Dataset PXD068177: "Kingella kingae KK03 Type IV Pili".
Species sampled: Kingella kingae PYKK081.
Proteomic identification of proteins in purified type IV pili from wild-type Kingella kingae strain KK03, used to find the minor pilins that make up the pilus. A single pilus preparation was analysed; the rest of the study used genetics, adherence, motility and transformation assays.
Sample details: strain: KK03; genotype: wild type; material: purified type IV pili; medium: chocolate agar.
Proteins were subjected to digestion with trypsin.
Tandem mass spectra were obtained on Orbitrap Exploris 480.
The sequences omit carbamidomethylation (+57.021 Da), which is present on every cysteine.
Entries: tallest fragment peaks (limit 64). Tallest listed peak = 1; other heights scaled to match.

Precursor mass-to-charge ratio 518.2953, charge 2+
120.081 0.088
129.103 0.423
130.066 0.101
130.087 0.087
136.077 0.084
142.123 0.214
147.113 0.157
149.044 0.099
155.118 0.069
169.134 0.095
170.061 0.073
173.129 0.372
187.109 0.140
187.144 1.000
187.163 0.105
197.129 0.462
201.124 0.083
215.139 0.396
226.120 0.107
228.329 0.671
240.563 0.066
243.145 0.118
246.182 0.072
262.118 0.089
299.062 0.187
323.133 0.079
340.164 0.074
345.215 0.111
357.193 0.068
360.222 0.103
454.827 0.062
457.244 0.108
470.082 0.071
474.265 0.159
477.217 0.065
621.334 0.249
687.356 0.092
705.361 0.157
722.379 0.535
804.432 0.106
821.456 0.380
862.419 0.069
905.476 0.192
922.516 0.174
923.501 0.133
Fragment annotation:
ion	m/z
y1-18	129.103
y1-17	130.087
Y immonium	136.077
y1	147.113
a2	187.144
b2-18	197.129
b2	215.139
y2	246.182
y7-17	804.432
y7	821.456
y8-17	905.476
Best hit: LTGYLNQVK
Confidence: 95%
Other contenders: none
Modifications: none
Bonds covered: 3 of 8
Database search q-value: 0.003
Order not shown by the fragments: L1-T2, G3-Q7